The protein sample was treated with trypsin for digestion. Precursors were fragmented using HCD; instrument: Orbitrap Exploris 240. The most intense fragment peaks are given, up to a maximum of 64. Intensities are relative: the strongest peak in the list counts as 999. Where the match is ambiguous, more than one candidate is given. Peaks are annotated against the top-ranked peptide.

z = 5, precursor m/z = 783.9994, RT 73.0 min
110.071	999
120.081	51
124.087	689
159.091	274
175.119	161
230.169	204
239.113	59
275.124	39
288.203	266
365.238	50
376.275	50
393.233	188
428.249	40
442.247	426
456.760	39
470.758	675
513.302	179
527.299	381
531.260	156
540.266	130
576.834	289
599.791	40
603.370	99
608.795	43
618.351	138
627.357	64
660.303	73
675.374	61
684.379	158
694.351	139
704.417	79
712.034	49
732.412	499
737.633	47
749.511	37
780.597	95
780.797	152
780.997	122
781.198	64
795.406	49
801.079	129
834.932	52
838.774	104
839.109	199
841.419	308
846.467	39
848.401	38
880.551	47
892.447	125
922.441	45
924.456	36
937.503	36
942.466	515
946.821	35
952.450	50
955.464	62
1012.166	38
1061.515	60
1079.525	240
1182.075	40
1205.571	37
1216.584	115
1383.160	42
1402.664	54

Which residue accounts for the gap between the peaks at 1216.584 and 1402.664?
The residue mass of tryptophan (W) is 186.079, which matches the gap of 186.080.

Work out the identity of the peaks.
175.119 (y1), 288.203 (y2), 694.351 (y5), 841.419 (y6), 942.466 (y7), 1079.525 (y8), 540.266 (y8^2), 1216.584 (y9), 608.795 (y9^2), 1402.664 (y10), 1182.075 (y16^2), 393.233 (b1), 603.370 (b3), 732.412 (b4), 576.834 (b8^2), 627.357 (b9^2), 684.379 (b10^2), 834.932 (b12^2), 892.447 (b13^2), 801.079 (b16^3), 838.774 (b17^3), 924.456 (y7-H2O), 1061.515 (y8-H2O), 531.260 (y8-H2O^2), 599.791 (y9-H2O^2), 618.351 (b9-H2O^2), 675.374 (b10-H2O^2), 365.238 (a1), 704.417 (a4), 780.597 (precursor-NH3^5), 239.113 (internal-HT), 275.124 (internal-HH), 110.071 (immonium H), 120.081 (immonium F), 159.091 (immonium W), 230.169 (whole tag), 780.797 (precursor-NH3^5 isotope), 780.997 (precursor-NH3^5 2nd isotope), 781.198 (precursor-NH3^5 3rd isotope), 839.109 (b17^3 isotope)

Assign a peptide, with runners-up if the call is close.
#1 (+229.16)-YPIEHGIITNWDDMEK(+229.16)IWHHTFYNELR - 99%

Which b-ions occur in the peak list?
b1, b3, b4, b8, b9, b10, b12, b13, b16 and b17.

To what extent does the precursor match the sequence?
By calculation the m/z is 783.9994, which means an error of -0.1 ppm.

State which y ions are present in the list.
y1, y2, y5, y6, y7, y8, y9, y10 and y16.